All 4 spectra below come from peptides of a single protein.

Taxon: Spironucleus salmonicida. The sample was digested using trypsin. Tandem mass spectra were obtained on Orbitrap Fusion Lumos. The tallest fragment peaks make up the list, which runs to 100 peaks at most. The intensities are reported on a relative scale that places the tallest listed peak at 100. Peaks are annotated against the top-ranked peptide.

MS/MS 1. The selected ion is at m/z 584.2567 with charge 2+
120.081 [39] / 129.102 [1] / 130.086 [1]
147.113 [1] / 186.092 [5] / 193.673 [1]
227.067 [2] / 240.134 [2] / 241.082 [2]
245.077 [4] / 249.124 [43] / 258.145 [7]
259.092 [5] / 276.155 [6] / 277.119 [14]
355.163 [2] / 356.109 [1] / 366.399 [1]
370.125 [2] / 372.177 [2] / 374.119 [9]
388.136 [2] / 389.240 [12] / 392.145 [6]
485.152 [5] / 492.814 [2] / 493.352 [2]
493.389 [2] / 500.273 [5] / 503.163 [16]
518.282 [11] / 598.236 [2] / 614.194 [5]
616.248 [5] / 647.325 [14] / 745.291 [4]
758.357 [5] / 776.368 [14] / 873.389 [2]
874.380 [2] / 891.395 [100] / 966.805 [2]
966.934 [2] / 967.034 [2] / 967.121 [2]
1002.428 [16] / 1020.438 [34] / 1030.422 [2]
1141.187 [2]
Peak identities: 147.113 (y1 +K), 276.155 (y2 +E), 389.240 (y3 +L), 518.282 (y4 +E), 647.325 (y5 +E), 776.368 (y6 +E), 891.395 (y7 +D), 1020.438 (y8 +E), 277.119 (b2 +FE), 392.145 (b3 +D), 129.102 (y1-H2O), 130.086 (y1-NH3), 258.145 (y2-H2O), 500.273 (y4-H2O), 758.357 (y6-H2O), 873.389 (y7-H2O), 1002.428 (y8-H2O), 249.124 (a2), 227.067 (internal-ED-H2O), 241.082 (internal-EE-H2O), 245.077 (internal-ED), 259.092 (internal-EE), 356.109 (internal-EDE-H2O), 370.125 (internal-EEE-H2O), 372.177 (internal-EEL), 374.119 (internal-EDE), 388.136 (internal-EEE), 503.163 (internal-EDEE), 120.081 (imm. F)
Top hit: FEDEEELEK (prob. 99%)

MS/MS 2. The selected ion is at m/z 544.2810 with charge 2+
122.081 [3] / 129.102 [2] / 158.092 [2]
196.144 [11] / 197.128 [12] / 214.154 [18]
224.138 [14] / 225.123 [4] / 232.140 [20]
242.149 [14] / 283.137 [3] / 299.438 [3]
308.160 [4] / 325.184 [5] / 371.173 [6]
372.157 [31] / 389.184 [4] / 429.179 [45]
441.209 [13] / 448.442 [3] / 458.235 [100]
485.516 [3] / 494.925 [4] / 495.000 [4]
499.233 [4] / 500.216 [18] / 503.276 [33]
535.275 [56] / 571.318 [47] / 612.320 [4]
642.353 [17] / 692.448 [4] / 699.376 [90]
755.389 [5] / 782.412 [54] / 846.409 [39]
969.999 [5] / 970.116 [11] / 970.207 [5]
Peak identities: 232.140 (y2 +GR), 458.235 (y4 +PE), 571.318 (y5 +L), 642.353 (y6 +A), 699.376 (y7 +G), 846.409 (y8 +M[Oxidation]), 242.149 (b2 +QL), 389.184 (b3 +M[Oxidation]), 158.092 (y1-NH3), 441.209 (y4-NH3), 782.412 (y8-CH4SO), 224.138 (b2-H2O), 225.123 (b2-NH3), 325.184 (b3-CH4SO), 371.173 (b3-H2O), 372.157 (b3-NH3), 429.179 (b4-NH3), 499.233 (b5-H2O), 500.216 (b5-NH3), 612.320 (b6-H2O), 214.154 (a2), 535.275 (prec-H2O²⁺)
Top hit: QLM[Oxidation]GALPEGR (prob. 99%)

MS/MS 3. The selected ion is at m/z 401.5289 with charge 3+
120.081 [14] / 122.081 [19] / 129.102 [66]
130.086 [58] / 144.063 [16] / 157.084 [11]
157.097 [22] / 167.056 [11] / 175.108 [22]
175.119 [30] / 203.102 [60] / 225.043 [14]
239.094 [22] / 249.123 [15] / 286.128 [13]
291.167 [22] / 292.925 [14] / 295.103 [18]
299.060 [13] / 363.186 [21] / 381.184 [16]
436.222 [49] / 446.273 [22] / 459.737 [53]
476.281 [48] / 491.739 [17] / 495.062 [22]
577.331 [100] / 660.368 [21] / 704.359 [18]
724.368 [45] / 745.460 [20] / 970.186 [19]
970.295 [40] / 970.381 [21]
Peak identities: 291.167 (y3 +GSK), 476.281 (y5 +GK), 577.331 (y6 +T), 724.368 (y7 +M[Oxidation]), 436.222 (y8²⁺ +F), 203.102 (b2 +TT), 129.102 (y1-H2O), 130.086 (y1-NH3), 660.368 (y7-CH4SO), 491.739 (y9-H2O²⁺), 175.108 (a2), 120.081 (imm. F)
Top hit: TTEFM[Oxidation]TGKGSK (prob. 99%)

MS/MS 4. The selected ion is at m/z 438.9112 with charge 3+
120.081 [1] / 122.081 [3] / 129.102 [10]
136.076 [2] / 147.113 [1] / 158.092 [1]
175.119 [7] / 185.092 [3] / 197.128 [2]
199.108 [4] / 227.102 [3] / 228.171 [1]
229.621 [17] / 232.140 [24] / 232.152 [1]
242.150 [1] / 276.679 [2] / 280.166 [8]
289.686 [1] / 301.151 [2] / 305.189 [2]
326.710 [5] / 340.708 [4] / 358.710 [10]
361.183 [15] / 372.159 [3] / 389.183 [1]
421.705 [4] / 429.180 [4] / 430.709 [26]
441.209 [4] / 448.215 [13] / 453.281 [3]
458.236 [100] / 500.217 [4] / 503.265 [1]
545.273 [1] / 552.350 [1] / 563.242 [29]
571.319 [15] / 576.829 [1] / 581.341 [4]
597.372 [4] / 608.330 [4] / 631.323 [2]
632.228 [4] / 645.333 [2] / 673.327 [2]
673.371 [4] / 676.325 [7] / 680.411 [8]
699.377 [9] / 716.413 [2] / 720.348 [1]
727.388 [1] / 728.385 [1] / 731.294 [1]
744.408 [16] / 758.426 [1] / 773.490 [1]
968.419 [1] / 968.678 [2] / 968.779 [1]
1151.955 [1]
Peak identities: 175.119 (y1 +R), 232.140 (y2 +G), 361.183 (y3 +E), 458.236 (y4 +P), 229.621 (y4²⁺), 571.319 (y5 +L), 699.377 (y7 +GA), 608.330 (y11²⁺), 228.171 (b2 +VK), 673.371 (b6), 744.408 (b7 +A), 158.092 (y1-NH3), 441.209 (y4-NH3), 552.350 (b5-CH4SO), 680.411 (b7-CH4SO), 716.413 (a7), 199.108 (internal-PE-CO), 227.102 (internal-PE), 242.150 (internal-QL), 389.183 (internal-QLM[Oxidation])
Top hit: VKQLM[Oxidation]GALPEGR (prob. 99%)

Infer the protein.
Uncharacterized protein (SS50377_11905, V6LUQ4).

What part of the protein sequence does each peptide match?
TTEFMTGKGSK (264-274), VKQLMGALPEGR (278-289), QLMGALPEGR (280-289), FEDEEELEK (298-306).

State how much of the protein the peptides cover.
covered=32; length=337 residues; coverage=9%